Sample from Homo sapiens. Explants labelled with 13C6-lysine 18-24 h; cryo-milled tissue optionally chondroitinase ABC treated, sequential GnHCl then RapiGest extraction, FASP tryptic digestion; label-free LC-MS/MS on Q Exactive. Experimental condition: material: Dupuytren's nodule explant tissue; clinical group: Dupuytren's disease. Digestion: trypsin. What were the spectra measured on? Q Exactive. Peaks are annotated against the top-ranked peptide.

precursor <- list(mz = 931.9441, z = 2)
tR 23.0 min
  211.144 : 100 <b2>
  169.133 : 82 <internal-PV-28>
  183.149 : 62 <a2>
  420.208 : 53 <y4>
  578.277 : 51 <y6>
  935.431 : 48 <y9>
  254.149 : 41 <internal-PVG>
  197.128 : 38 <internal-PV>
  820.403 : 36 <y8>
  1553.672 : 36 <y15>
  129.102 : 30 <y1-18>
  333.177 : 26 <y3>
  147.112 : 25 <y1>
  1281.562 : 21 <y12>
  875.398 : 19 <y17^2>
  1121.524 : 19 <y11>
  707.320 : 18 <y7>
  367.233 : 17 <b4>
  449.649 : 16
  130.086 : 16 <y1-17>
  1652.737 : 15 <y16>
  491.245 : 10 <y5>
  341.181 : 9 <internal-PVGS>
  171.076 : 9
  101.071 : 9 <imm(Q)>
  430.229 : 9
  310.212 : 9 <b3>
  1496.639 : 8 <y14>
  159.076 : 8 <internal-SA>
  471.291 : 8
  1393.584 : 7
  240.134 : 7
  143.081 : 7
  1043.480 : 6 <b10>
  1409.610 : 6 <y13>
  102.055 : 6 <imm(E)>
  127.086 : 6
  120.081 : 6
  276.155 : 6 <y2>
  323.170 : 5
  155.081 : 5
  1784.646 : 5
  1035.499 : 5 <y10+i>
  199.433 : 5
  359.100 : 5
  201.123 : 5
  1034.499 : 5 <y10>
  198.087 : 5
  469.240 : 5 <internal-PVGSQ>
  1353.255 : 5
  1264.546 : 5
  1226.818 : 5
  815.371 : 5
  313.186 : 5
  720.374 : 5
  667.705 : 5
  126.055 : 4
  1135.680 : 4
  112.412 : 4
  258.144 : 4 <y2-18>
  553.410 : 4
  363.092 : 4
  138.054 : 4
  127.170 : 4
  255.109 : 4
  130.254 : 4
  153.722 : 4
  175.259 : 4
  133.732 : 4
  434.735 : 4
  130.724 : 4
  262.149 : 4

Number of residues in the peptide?
Peptide length = 18 residues.

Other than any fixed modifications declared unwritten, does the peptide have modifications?
Yes: carbamidomethylation on C7.

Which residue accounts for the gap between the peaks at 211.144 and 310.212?
For a gap of 99.068, the match is valine (V), with residue mass 99.068.

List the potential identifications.
LPVGSQC[Carbamidomethyl]SVDLESASGEK 99%

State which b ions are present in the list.
b2, b3, b4 and b10.